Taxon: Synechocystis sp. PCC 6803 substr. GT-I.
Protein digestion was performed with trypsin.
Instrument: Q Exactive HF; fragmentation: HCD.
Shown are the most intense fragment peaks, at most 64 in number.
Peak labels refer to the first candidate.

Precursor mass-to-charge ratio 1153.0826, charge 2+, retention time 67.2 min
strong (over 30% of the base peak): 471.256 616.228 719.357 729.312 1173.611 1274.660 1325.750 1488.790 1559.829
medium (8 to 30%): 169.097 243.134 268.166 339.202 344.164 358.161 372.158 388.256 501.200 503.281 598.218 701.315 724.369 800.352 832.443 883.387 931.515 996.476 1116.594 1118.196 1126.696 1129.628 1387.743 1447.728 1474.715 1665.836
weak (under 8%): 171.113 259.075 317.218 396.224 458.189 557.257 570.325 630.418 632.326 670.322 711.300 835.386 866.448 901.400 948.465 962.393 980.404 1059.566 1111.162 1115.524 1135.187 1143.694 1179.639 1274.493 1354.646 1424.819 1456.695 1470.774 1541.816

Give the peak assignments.
317.218	y3 +GLK
388.256	y4 +A
503.281	y5 +D
632.326	y6 +E
719.357	y7 +S
832.443	y8 +I
931.515	y9 +V
1059.566	y10 +Q
1116.594	y11 +G
1173.611	y12 +G
1274.660	y13 +T
1387.743	y14 +L
1488.790	y15 +T
1559.829	y16 +A
1470.774	y15-H2O
1541.816	y16-H2O
259.075	b2-NH3
372.158	b3-NH3
501.200	b4-NH3
616.228	b5-NH3
729.312	b6-NH3
800.352	b7-NH3
901.400	b8-NH3
1115.524	b10-NH3
1456.695	b14-NH3
171.113	internal GL
243.134	internal LE
358.161	internal LED

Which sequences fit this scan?
QM(ox)LEDIATLTGGQVISEDAGLK (confidence 0.99)

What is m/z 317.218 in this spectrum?
The identity of the m/z 317.218 peak is y3: the last 3 residues (GLK), charge 1+.

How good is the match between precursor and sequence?
Against the calculated m/z of 1153.0832, the error is -0.5 ppm.

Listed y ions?
y3, y4, y5, y6, y7, y8, y9, y10, y11, y12, y13, y14, y15 and y16.

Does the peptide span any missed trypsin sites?
It has none.